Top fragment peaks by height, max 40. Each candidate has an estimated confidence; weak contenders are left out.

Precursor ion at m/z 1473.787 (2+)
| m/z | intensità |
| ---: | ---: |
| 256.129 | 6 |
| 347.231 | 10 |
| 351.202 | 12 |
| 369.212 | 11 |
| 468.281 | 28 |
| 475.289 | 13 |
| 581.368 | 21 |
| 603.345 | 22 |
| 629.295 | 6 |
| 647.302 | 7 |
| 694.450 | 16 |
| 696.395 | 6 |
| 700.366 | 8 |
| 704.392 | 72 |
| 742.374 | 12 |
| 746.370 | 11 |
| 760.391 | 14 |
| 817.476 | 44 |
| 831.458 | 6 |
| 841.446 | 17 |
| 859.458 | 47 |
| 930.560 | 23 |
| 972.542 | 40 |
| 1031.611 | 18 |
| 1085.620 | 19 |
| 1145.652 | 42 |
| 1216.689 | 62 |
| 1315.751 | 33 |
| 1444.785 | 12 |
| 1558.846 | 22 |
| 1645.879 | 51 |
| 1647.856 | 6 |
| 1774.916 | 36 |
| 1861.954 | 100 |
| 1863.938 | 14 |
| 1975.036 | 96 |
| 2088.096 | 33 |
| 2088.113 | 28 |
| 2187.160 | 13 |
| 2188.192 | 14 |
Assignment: YDLPASLVILSESNEVANTLLTQQVTK (confidence 0.99)
Formula: C130H216N32O45
Monoisotopic mass: 2945.5597 Da
Explained intensity: 89%
Bond coverage: 19 of 26
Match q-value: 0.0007
Protein match: PAT complex subunit CCDC47 (NEMVEDRAFT_v1g203929, A7RYA4)
Organism: Nematostella vectensis
Order taken from the database: Y1-S6, V25-K27
Fragment matches: 1861.95: y17; 1975.04: y18; 704.39: y6; 1216.69: y11; 1645.88: y15; 859.46: b8; 817.48: y7; 1145.65: y10; 972.54: b9; 1774.92: y16; 1315.75: y12; 2088.11: y19; 468.28: int(PASLV); 930.56: y8; 1558.85: y14; 603.35: y5; 581.37: int(PASLVI); 1085.62: b10; 1031.61: y9; 841.45: b8-H2O; 760.39: b7; 475.29: y4; 2187.16: y20; 1444.79: y13; 742.37: b7-H2O; 369.21: int(LPAS); 347.23: y3; 647.30: b6; 831.46: a8; 256.13: int(PAS); 629.30: b6-H2O

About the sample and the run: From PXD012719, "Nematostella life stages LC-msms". The biological source of the sample is Nematostella vectensis. Protease used: trypsin. The instrument was Q Exactive. The peak lists were processed by MaxQuant, which moves fragments of known charge to their 1+ m/z.